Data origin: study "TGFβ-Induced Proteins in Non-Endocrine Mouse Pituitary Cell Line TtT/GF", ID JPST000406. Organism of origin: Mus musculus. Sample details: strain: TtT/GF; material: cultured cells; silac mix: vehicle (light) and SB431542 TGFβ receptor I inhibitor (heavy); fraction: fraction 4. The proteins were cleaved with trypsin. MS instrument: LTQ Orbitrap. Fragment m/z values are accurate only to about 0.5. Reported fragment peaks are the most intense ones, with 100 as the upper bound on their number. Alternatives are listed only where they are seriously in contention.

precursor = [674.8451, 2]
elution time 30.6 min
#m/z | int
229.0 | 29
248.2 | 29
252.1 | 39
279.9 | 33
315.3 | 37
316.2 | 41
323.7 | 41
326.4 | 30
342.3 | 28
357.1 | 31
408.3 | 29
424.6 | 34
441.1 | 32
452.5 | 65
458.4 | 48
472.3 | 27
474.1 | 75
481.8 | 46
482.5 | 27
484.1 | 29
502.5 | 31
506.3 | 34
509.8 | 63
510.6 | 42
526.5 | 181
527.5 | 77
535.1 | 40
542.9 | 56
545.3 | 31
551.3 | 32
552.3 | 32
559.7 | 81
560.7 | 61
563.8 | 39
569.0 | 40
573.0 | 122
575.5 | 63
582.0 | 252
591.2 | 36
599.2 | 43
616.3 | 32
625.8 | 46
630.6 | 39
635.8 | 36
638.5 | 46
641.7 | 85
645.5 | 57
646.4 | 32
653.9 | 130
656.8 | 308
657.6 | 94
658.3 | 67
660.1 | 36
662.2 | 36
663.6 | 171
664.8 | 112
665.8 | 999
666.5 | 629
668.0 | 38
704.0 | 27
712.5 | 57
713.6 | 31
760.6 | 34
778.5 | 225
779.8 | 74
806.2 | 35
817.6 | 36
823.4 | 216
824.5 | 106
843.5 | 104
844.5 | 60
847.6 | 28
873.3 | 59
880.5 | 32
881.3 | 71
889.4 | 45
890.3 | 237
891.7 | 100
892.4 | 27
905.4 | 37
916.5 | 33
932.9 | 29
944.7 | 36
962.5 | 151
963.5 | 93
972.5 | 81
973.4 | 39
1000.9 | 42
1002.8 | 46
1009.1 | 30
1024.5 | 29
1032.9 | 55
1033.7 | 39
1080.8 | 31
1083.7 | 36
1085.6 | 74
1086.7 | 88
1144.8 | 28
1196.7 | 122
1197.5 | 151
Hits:
#1 ADEAALDHPYLK(+6), firm, 99%
Mods: a heavy SILAC label on K12 | Formula: C54[13C]6H91N15O20 | Error: -0.7 ppm | Intensity explained: 39% | Backbone bonds with an ion: 9 of 11 | Protein's organism: Mus musculus | Observed mass: 1347.676 Da
Annotated peaks:
316.2 b3
458.4 b5
526.5 y4
527.5 y4 isotope
573.0 y10-H2O++
582.0 y10++
645.5 y5-H2O
663.6 y5
665.8 parent-H2O++
760.6 y6-H2O
778.5 y6
823.4 b8
824.5 b8 isotope
891.7 y7
944.7 y8-H2O
962.5 y8
963.5 y8 isotope
1033.7 y9
1083.7 b10
1196.7 b11